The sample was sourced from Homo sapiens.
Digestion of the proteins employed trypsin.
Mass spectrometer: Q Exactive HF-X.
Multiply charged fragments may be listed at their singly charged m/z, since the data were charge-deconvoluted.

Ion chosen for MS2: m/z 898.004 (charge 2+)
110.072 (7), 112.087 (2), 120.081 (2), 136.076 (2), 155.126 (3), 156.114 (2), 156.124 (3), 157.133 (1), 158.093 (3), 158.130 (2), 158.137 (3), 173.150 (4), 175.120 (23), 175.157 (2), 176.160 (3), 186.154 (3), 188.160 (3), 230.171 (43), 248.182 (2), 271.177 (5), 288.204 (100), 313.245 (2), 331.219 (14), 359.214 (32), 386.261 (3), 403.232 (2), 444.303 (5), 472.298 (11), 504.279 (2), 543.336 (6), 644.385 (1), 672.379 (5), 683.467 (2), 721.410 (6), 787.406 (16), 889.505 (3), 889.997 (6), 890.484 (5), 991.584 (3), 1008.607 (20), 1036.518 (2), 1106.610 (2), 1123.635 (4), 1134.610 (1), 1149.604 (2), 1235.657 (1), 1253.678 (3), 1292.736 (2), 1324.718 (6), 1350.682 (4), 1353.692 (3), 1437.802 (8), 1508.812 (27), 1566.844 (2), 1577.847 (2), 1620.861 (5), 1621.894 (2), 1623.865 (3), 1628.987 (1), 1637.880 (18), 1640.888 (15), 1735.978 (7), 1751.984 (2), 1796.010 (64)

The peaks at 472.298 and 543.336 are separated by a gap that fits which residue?
They sit 71.038 apart, and that matches alanine (A) (residue mass 71.037).

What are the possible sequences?
[TMT6plex]-EIAQ[Deamidated]DFK[TMT6plex]TDLR
Conf.: 0.99

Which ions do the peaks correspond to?
m/z 175.120: y1+
m/z 288.204: y2+
m/z 403.232: y3+
m/z 504.279: y4+
m/z 1008.607: y6+
m/z 1123.635: y7+
m/z 359.214: b1+
m/z 472.298: b2+
m/z 543.336: b3+
m/z 672.379: b4+
m/z 787.406: b5+
m/z 158.093: y1-NH3+
m/z 271.177: y2-NH3+
m/z 991.584: y6-NH3+
m/z 1106.610: y7-NH3+
m/z 1235.657: y8-NH3+
m/z 331.219: a1+
m/z 444.303: a2+
m/z 644.385: a4+
m/z 721.410: internal-DFK[TMT6plex]T
m/z 112.087: R-NH3 immonium
m/z 120.081: F immonium
m/z 230.171: cleaved tag

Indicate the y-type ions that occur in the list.
y1, y2, y3, y4, y6 and y7.

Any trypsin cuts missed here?
The number of missed sites is 1: after K7.

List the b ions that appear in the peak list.
b1, b2, b3, b4 and b5.

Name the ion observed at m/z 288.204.
m/z 288.204 is y2+: the last 2 residues (LR), charge 1+.